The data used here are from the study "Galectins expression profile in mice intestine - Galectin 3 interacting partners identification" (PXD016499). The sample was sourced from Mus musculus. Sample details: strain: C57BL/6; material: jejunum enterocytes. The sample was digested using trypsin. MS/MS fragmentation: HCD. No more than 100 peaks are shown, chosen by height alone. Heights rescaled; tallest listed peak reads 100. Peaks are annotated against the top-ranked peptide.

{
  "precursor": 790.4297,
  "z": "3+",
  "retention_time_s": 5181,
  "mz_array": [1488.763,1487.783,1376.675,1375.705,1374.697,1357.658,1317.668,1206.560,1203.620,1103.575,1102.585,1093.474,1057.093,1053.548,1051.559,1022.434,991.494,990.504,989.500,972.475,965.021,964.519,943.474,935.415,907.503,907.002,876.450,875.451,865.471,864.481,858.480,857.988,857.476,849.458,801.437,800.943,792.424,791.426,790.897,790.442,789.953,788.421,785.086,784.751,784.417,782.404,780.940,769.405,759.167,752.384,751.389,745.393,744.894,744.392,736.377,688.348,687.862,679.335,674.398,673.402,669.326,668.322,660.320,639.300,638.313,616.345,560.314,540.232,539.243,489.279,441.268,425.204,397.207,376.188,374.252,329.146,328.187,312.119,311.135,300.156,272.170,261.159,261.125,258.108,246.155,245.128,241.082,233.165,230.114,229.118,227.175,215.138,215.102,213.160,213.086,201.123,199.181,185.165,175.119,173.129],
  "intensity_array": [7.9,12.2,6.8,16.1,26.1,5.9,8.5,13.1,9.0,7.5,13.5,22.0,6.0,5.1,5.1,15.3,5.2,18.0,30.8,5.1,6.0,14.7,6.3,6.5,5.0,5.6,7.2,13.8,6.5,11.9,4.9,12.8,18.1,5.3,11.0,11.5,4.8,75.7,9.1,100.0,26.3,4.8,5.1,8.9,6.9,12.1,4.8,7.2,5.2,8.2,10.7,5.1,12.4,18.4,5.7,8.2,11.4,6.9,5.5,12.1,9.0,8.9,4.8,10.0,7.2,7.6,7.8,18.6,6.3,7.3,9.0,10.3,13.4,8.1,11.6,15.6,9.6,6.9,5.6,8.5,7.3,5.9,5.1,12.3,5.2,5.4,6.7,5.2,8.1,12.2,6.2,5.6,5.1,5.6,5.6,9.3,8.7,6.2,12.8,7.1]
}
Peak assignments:
  175.119 y(1)
  246.155 y(2)
  374.252 y(3)
  489.279 y(4)
  560.314 y(5)
  673.402 y(6)
  788.421 y(7)
  875.451 y(8)
  989.500 y(9)
  1102.585 y(10)
  1203.620 y(11)
  1317.668 y(12)
  1374.697 y(13)
  687.862 y(13)^2
  1487.783 y(14)
  744.392 y(14)^2
  800.943 y(15)^2
  857.476 y(16)^2
  907.002 y(17)^2
  964.519 y(18)^2
  258.108 b(2)
  329.146 b(3)
  769.405 b(7)
  972.475 y(9)-NH3
  1357.658 y(13)-NH3
  679.335 y(13)-NH3^2
  241.082 b(2)-NH3
  311.135 b(3)-H2O
  312.119 b(3)-NH3
  425.204 b(4)-NH3
  539.243 b(5)-H2O
  540.232 b(5)-NH3
  638.313 b(6)-H2O
  639.300 b(6)-NH3
  751.389 b(7)-H2O
  864.481 b(8)-H2O
  865.471 b(8)-NH3
  1053.548 b(20)-H2O^2
  230.114 a(2)
  784.417 p-H2O^3
  185.165 internal VL-CO
  199.181 internal LL-CO
  201.123 internal ID-CO
  213.160 internal VL
  215.102 internal DV
  215.138 internal TL
  227.175 internal LL
  229.118 internal ID
  300.156 internal AID
  328.187 internal IDV
  441.268 internal IDVL
  744.894 y(14)^2 iso1
  745.393 y(14)^2 iso2
  784.751 p-H2O^3 iso1
  785.086 p-H2O^3 iso2
  801.437 y(15)^2 iso1
  876.450 y(8) iso1
  907.503 y(17)^2 iso1
  965.021 y(18)^2 iso1
  990.504 y(9) iso1
  1375.705 y(13) iso1
Ranking:
  QEAIDVLLLGNTLNSDLADKAR, probability 0.99
Modified residues: none
Theoretical neutral mass: 2368.2598 Da
Cleavages seen: 20 of 21
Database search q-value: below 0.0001
Species: Mus musculus
Residues whose order the peaks leave open: Q1-E2